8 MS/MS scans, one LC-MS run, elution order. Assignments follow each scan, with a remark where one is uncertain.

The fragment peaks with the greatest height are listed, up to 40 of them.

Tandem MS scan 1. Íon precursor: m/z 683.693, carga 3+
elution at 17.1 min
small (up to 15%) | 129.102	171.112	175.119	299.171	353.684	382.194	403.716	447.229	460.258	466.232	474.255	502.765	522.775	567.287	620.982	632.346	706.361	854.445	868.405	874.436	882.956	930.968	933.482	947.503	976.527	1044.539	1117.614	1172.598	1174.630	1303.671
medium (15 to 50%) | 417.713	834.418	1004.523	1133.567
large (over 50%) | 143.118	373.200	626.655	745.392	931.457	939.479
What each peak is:
- y_1, 175.12
- y_6++, 382.19
- y_7++, 417.71
- y_8++, 466.23
- y_5, 632.35
- y_7, 834.42
- y_8, 931.46
Sequence: M[Oxidation]RVAAATAAAGAGPAMAVWTR isolated at M+3 (prob. 55%); or something else (prob. 45%)
Neutral mass: 2048.057 Da (M+3 peak)

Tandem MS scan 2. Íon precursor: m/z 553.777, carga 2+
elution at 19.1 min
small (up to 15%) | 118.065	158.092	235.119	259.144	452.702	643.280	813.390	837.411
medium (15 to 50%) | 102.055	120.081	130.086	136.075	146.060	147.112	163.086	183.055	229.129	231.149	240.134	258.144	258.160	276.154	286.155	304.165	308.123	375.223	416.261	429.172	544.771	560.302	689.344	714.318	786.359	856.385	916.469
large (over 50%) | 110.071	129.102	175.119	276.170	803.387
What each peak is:
- imm E, 102.06
- y_1-H2O, 129.10
- y_1-NH3, 130.09
- y_1, 147.11
- a_1, 163.09
- y_2-H2O, 258.14
- y_2, 276.15
- a_2, 276.17
- b_2-H2O, 286.16
- b_2, 304.17
- y_3, 375.22
- int NENA, 429.17
- p-H2O++, 544.77
- y_5, 560.30
- b_5-H2O, 643.28
- y_6, 689.34
- b_6-H2O, 714.32
- y_7-NH3, 786.36
- y_7, 803.39
- b_7-H2O, 813.39
- y_8, 916.47
Sequence: W[Trp->Kynurenin]LNENAVEK (prob. 90%)
Modifications: oxidation to kynurenine on W1 | Calculated monoisotopic mass: 1105.5404 Da | Matched intensity: 58% | Neutral mass: 1105.539 Da | Order taken from the database: N5-A6

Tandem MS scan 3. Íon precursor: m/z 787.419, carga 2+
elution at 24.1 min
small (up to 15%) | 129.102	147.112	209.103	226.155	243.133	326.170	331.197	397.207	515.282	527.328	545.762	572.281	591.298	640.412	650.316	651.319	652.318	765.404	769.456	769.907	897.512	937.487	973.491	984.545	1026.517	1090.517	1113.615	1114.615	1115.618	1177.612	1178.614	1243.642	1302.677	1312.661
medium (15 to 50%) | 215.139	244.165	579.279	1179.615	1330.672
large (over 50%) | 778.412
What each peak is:
- y_1-H2O, 129.10
- y_1, 147.11
- int IE-CO, 215.14
- y_2-H2O, 226.16
- int IE, 243.13
- y_2, 244.17
- y_3, 331.20
- b_5, 527.33
- y_5-H2O, 572.28
- b_6, 640.41
- b_7, 769.46
- p-H2O++, 778.41
- b_8, 897.51
- b_9, 984.55
- b_11, 1243.64
- a_12, 1302.68
- b_12-H2O, 1312.66
- b_12, 1330.67
Sequence: GRTVIIEQSW[Oxidation]GSPK (prob. 75%); or something else (prob. 25%)
Neutral mass: 1572.823 Da

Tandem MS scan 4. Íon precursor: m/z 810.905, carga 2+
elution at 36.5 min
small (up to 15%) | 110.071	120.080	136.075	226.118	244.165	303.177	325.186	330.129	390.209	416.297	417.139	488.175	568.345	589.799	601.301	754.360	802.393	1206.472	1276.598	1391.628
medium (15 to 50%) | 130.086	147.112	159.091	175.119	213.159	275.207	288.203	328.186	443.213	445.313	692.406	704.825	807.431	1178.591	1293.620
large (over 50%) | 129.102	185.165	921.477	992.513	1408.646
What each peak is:
- y_1-H2O, 129.10
- y_1-NH3, 130.09
- y_1, 147.11
- imm W, 159.09
- a_2, 185.17
- b_2, 213.16
- y_2, 275.21
- b_3, 328.19
- int VDD, 330.13
- int DDW, 417.14
- b_4, 443.21
- y_4, 445.31
- int DDWA, 488.18
- y_10++, 589.80
- y_6, 692.41
- y_12++, 704.83
- y_13++, 754.36
- p-NH3++, 802.39
- y_7, 807.43
- y_8, 921.48
- y_9, 992.51
- y_10, 1178.59
- y_11-NH3, 1276.60
- y_11, 1293.62
- y_12-NH3, 1391.63
- y_12, 1408.65
Sequence: IVDDWANDGW[Trp->Kynurenin]GLKK (prob. 90%)
Modifications: oxidation to kynurenine on W10 | Calculated monoisotopic mass: 1619.7944 Da | Matched intensity: 83% | Neutral mass: 1619.795 Da | Order taken from the database: G9-W10, G11-L12

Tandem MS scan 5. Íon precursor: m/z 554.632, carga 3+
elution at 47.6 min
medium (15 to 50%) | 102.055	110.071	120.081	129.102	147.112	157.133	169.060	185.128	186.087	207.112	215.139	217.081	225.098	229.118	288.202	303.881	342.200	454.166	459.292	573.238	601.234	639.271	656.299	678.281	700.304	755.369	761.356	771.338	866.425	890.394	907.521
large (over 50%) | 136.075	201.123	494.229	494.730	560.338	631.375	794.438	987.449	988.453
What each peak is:
- y_1-H2O, 129.10
- imm Y, 136.08
- y_1, 147.11
- b_2-NH3, 169.06
- b_2, 186.09
- y_2-NH3, 201.12
- y_5, 459.29
- y_6, 560.34
- y_7, 631.38
- b_6-NH3, 639.27
- b_6, 656.30
- b_7, 755.37
- y_8, 794.44
- y_9, 907.52
Sequence: GQN[Deamidated]VQQVIYATGALAK (prob. 60%); or GQNVQQ[Deamidated]VIYATGALAK (prob. 20%); or GQNVQ[Deamidated]QVIYATGALAK (prob. 15%)
Neutral mass: 1660.874 Da

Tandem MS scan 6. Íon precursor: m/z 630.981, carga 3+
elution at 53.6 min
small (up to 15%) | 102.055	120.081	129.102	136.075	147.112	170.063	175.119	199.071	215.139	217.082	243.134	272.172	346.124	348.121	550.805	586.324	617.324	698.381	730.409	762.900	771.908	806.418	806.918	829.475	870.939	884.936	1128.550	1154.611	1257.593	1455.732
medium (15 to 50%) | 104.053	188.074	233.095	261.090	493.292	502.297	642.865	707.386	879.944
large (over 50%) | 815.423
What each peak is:
- imm E, 102.06
- imm M, 104.05
- y_1, 175.12
- int ES-H2O, 199.07
- int EL-CO, 215.14
- int ES, 217.08
- a_2, 233.10
- int EL, 243.13
- b_2, 261.09
- int ESE, 346.12
- b_3, 348.12
- y_8++, 493.29
- y_4, 502.30
- y_9++, 550.81
- y_10++, 586.32
- y_5, 617.32
- y_11++, 642.87
- y_12-H2O++, 698.38
- y_12++, 707.39
- y_6, 730.41
- y_13-H2O++, 762.90
- y_13++, 771.91
- y_14-H2O++, 806.42
- y_14-NH3++, 806.92
- y_14++, 815.42
- y_7, 829.48
- y_15-H2O++, 870.94
- y_15++, 879.94
- y_10-NH3, 1154.61
Sequence: MESEELADRVLDVVER isolated at M+1 (prob. 99%)
Modifications: none | Calculated monoisotopic mass: 1888.9200 Da | Matched intensity: 86% | Neutral mass: 1889.921 Da (M+1 peak) | Order taken from the database: V13-E15

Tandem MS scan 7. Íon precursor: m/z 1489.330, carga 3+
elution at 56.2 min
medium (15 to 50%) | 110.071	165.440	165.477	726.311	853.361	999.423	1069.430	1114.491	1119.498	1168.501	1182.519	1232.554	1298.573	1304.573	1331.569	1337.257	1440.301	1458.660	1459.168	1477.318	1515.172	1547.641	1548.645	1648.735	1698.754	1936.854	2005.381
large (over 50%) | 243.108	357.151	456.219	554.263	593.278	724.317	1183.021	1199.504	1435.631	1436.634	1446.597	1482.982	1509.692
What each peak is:
- imm H, 110.07
- b_2, 243.11
- b_3, 357.15
- b_4, 456.22
- y_4, 554.26
- b_5, 593.28
- b_6, 724.32
- y_6, 726.31
- b_7, 853.36
- y_8, 999.42
- b_9, 1069.43
- b_19++, 1119.50
- b_10, 1168.50
- y_21++, 1182.52
- y_21++ M+1, 1183.02
- y_10, 1199.50
- y_11, 1298.57
- b_11, 1331.57
- y_12, 1435.63
- y_12 M+1, 1436.63
- b_12, 1446.60
- y_26++, 1459.17
- p-NH3+++, 1482.98
- y_27++, 1509.69
- b_27++, 1515.17
- b_13, 1547.64
- b_13 M+1, 1548.65
- y_29++, 1648.74
Sequence: NQNVHMESEVYDTPEN[Deamidated]IVHGSGSQLFDHVAEC[Carbamidomethyl]LGDFMEK isolated at M+2 (prob. 40%); or NQNVHMESEVYDTPENIVHGSGSQLFDHVAEC[Carbamidomethyl]LGDFMEK isolated at M+3 (prob. 40%); or NQNVHMESEVYDTPENIVHGSGSQ[Deamidated]LFDHVAEC[Carbamidomethyl]LGDFMEK isolated at M+2 (prob. 10%)
Neutral mass: 4464.968 Da (M+2 peak)

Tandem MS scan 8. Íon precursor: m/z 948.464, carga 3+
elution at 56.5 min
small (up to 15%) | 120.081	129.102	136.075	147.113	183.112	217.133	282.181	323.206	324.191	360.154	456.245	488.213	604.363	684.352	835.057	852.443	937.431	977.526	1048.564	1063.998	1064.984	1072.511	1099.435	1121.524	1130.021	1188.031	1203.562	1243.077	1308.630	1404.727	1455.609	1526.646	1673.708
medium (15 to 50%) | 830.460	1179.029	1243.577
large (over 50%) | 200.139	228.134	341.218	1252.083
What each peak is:
- imm F, 120.08
- y_1-H2O, 129.10
- y_1, 147.11
- a_2, 200.14
- b_2, 228.13
- b_3-H2O, 323.21
- b_3-NH3, 324.19
- b_3, 341.22
- int PFD, 360.15
- int PETK, 456.25
- int PFDQ, 488.21
- y_5, 604.36
- int PETKLD, 684.35
- y_7, 830.46
- y_21+++, 835.06
- y_8, 977.53
- y_9, 1048.56
- y_18-NH3++, 1064.00
- y_18++, 1072.51
- y_19++, 1130.02
- y_20++, 1203.56
- y_21-H2O++, 1243.08
- y_21-NH3++, 1243.58
- y_21++, 1252.08
- y_22++, 1308.63
- y_12, 1404.73
Sequence: NLIPFDQMTIEDLNEAFPETKLDK and a sodium ion in place of a proton (+21.982 Da), position not fixed by the fragments (prob. 40%); or something else (prob. 60%)
Neutral mass: 2842.370 Da

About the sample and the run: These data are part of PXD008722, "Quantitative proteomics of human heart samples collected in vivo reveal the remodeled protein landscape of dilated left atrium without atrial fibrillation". The biological material was derived from Homo sapiens. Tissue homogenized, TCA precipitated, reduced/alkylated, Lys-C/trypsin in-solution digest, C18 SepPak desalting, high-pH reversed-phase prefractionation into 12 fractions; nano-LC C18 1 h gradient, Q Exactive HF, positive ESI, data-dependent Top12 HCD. Conditions of this sample: material: right atrium biopsy; clinical group: mitral valve regurgitation; fraction: 11. Digestion protease: trypsin. Frag. method: HCD.